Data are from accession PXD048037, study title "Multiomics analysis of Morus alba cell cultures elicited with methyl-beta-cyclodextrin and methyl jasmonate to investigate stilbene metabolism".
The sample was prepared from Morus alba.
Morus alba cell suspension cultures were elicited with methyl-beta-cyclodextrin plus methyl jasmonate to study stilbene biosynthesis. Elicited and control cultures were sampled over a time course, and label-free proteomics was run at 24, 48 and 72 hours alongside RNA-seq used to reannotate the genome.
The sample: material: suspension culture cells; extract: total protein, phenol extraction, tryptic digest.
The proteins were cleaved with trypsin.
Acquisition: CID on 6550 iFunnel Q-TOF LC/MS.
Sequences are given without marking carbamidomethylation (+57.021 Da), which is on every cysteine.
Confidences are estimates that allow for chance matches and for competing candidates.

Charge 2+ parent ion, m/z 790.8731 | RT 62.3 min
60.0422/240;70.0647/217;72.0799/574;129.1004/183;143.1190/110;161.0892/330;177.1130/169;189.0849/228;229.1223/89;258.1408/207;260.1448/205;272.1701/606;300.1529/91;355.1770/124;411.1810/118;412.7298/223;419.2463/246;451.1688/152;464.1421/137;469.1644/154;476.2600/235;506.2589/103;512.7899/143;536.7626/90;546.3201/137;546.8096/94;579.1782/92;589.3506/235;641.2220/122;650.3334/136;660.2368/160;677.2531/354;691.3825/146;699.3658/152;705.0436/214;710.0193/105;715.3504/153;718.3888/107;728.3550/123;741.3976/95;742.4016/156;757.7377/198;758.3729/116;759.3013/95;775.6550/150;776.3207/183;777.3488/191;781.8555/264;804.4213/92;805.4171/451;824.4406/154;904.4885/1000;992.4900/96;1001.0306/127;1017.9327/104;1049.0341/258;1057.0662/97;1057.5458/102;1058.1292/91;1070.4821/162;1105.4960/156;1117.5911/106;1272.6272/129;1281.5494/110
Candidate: TSDCNVVSELGFPR [very high, 99%]
Modifications: only the fixed ones
Calculated monoisotopic mass: 1579.7301 Da
Matched intensity: 48%
Bonds covered: 9 of 13
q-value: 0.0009
Neutral mass: 1579.732 Da
Residues the ladder does not order: T1-S2, D3-C4, N5-V6, P13-R14
Fragment ions: 904.4885 is y8, 272.1701 is y2, 72.0799 is immonium V, 805.4171 is y7, 677.2531 is b6, 161.0892 is a2, 781.8555 is parent-H2O++, 419.2463 is y3, 589.3506 is y5, 476.2600 is y4, 189.0849 is b2, 70.0647 is immonium P, 776.3207 is b7, 660.2368 is b6-NH3, 1105.4960 is b10, 464.1421 is b4, 718.3888 is y6, 1117.5911 is y10, 759.3013 is b7-NH3, 300.1529 is ELG internal